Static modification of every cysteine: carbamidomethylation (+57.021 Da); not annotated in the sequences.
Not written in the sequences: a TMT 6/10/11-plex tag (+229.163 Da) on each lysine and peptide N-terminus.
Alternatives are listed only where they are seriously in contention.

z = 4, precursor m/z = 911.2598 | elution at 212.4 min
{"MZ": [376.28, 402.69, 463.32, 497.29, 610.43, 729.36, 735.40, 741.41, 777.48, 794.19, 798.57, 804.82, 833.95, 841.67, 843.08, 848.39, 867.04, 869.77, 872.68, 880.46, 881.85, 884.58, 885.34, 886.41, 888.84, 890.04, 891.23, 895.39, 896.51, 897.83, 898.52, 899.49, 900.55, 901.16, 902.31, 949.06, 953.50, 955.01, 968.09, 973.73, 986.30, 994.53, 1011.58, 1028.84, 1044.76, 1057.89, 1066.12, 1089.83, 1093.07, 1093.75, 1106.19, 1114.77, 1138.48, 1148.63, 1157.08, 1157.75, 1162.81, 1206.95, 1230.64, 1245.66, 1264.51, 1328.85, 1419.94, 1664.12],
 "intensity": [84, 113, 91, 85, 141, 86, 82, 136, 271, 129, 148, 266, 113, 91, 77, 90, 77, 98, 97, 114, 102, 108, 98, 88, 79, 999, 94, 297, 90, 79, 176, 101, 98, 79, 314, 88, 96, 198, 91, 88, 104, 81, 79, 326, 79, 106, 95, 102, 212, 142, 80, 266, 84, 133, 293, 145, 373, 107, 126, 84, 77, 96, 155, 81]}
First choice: APVIMGSTEDVQEFLEIYNKDKAK
Reliability: secure, 99%
Formula: C153[13C]16H273N33[15N]4O48S | Theoretical neutral mass: 3641.0198 Da | Precursor mass error: -2.7 ppm | Explained intensity: 40% | Backbone bonds with an ion: 16 of 23 | Species: Rattus norvegicus | Measured neutral mass: 3641.010 Da
Labelled peaks: 376.28 is y1, 497.29 is b3, 610.43 is b4, 729.36 is b12^2 or y12^3, 741.41 is b5, 777.48 is y7^2, 794.19 is b13^2, 798.57 is b6, 804.82 is y3 or y14^3, 843.08 is y15^3, 898.52 is y9^2, 949.06 is y18^3, 968.09 is y19^3, 1011.58 is y20^3, 1028.84 is y11^2, 1066.12 is b22^3, 1089.83 is b23^3, 1093.07 is y12^2, 1114.77 is y23^3, 1157.08 is y13^2, 1206.95 is y14^2, 1230.64 is b10, 1264.51 is y15^2, 1328.85 is y16^2, 1419.94 is b21^2

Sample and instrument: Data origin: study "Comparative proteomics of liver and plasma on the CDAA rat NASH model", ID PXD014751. Sample source (organism): Rattus norvegicus. Sample details: strain: Han Wistar (RjHan:WI); time: 12 weeks on diet; diet: CDAA and CSAA animals mixed in one TMT plex. Cleaved with trypsin. Fragmentation by CID; spectra measured on Orbitrap Fusion Lumos. MS2 resolution: low (0.5 m/z tolerance).